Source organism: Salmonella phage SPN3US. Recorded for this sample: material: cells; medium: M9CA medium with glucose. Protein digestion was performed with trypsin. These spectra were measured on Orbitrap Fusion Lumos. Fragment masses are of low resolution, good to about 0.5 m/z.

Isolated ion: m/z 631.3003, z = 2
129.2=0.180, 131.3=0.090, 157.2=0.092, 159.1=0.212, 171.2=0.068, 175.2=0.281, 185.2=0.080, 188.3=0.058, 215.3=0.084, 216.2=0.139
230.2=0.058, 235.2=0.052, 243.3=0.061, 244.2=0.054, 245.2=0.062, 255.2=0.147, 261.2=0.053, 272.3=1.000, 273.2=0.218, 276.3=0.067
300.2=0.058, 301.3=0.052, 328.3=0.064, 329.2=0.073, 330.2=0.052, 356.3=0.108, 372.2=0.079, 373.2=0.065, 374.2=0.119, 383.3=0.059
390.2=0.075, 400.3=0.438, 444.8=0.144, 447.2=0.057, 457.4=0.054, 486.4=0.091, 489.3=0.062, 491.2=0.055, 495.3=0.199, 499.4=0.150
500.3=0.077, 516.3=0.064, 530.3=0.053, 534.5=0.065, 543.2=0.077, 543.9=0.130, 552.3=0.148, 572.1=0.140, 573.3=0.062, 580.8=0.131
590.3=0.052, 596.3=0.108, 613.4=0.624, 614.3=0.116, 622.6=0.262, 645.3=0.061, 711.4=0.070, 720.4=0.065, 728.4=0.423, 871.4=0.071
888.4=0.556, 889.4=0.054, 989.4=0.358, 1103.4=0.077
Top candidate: TGNTC[+57.0215]DNVKPR
Estimated probability: 99%
Mods: carbamidomethylation on C5
Formula: C49H84N18O19S
Error: -1.6 ppm
Share of listed intensity explained: 71%
Cleavages seen: 10 of 10
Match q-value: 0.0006
Observed mass: 1260.586 Da
Specificity: one end was not made by the enzyme
Fragment annotation:
y(2): 272.3
y(5): 613.4
y(7): 888.4
y(3): 400.3
y(6): 728.4
y(8): 989.4
y(1): 175.2
precursor-H2O++: 622.6
b(3): 273.2
b(2): 159.1
y(8)++: 495.3
y(4): 499.4
y(9)++: 552.3
y(2)-NH3 or b(3)-H2O: 255.2
y(7)++: 444.8
y(10)++: 580.8
b(4): 374.2
y(5) isotope: 614.3
y(5)-NH3: 596.3
b(4)-H2O: 356.3
y(1)-H2O: 157.2
y(8)-H2O++: 486.4
a(2): 131.3
y(7)-NH3: 871.4
y(6)-NH3: 711.4
b(5)-H2O: 516.3
a(3): 245.2
y(3)-NH3: 383.3
y(7) isotope: 889.4